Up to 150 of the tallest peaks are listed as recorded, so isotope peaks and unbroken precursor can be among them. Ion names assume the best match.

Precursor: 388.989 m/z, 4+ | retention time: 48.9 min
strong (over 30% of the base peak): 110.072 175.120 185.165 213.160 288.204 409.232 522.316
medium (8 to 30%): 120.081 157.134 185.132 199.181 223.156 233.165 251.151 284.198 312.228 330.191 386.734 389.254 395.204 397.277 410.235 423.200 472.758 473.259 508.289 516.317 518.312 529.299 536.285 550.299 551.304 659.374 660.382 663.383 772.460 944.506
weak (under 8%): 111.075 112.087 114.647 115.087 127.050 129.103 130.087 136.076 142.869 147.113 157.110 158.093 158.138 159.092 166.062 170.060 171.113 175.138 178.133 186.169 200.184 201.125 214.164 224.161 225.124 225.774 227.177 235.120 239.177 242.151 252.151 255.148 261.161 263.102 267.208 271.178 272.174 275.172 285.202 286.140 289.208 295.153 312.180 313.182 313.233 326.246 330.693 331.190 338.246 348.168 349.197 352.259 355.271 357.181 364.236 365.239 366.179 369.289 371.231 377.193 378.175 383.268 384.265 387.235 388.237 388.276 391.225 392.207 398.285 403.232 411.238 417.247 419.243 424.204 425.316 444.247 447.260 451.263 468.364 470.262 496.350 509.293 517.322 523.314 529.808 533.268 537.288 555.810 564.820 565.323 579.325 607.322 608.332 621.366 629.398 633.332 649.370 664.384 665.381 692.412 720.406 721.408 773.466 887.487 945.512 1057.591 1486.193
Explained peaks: y1 +R (175.120), y2 +H (312.180), y3 +P (409.232), y4 +I (522.316), y5 +H (659.374), y5++ (330.191), y6 +L (772.460), y6++ (386.734), y7 +D (887.487), y7++ (444.247), y8 +G (944.506), y8++ (472.758), y9 +L (1057.591), y9++ (529.299), y10++ +A (564.820), y11++ +L (621.366), b2 +VL (213.160), b3 +V (312.228), b4 +L (425.316), b5 +A (496.350), b10++ (516.317), y1-H2O (157.110), y1-NH3 (158.093), y2-NH3 (295.153), y3-NH3 (392.207), y10-H2O++ (555.810), a2 (185.165), internal LG (171.113), internal LH-CO (223.156), internal PH (235.120), internal ALG (242.151), internal LH (251.151), internal VLA (284.198), internal LGD (286.140), internal LVL (326.246), internal ALGD (357.181), internal LHI (364.236), internal DLH (366.179), internal GDLH (423.200), Imm-H (110.072), Imm-R-NH3 (112.087), Imm-H 13C (111.075), a2 13C (186.169), b2 13C (214.164), internal LH-CO 13C (224.161), internal VLA 13C (285.202), y2 13C (313.182), b3 13C (313.233), y5++ 13C (330.693), internal LHI 13C (365.239), y6++ 13C (387.235), y3 13C (410.235), y3 13C2 (411.238), internal GDLH 13C (424.204), y8++ 13C (473.259), y4 13C (523.314), y10++ 13C (565.323), y5 13C (660.382), y6 13C (773.466), y8 13C (945.512)
First choice: VLVLALGDLHIPHR (0.99)
Formula: C72H121N21O17; Calculated monoisotopic mass: 1551.9249 Da; Matched intensity: 61%; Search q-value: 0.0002

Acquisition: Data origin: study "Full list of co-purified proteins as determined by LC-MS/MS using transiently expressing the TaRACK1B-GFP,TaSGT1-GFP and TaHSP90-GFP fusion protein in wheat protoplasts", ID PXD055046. The sample was prepared from Triticum aestivum. Conditions of this sample: material: protoplasts; genotype: transient expression of TaSGT1-GFP; treatment: bait TaSGT1-GFP; time: 16 h after transfection; extract: immunoprecipitation eluate. Digest: trypsin. Fragmentation | HCD.